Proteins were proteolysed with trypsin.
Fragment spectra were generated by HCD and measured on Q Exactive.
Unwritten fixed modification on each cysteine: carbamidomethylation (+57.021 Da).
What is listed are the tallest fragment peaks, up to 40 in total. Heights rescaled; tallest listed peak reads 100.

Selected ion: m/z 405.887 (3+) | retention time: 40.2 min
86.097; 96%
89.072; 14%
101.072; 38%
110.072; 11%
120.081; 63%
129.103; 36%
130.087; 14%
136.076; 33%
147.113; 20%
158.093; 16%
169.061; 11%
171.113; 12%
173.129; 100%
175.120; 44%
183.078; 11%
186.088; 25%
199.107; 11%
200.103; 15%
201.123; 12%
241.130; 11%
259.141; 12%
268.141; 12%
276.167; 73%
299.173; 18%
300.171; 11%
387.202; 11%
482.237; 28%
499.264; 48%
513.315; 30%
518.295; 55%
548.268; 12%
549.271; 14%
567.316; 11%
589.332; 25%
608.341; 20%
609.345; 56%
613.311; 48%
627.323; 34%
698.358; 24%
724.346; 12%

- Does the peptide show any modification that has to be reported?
  Nope.

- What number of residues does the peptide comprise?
  Number of residues: 10.

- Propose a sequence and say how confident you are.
  QRVDQALETR
Match confidence: very strong, 99%
Other possibilities: -

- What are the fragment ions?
  175.12 y1 | 276.17 y2 | 518.30 y4 | 589.33 y5 | 499.26 b4 | 627.32 b5 | 698.36 b6 | 158.09 y1-NH3 | 259.14 y2-NH3 | 387.20 y3-H2O | 268.14 b2-NH3 | 482.24 b4-NH3 | 241.13 b4-H2O^2 | 101.07 a1 | 200.10 internal-QA | 86.10 Imm-L/I

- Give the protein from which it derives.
  Integrin alpha-7 (Itga7, Q61738), residues 148 to 157.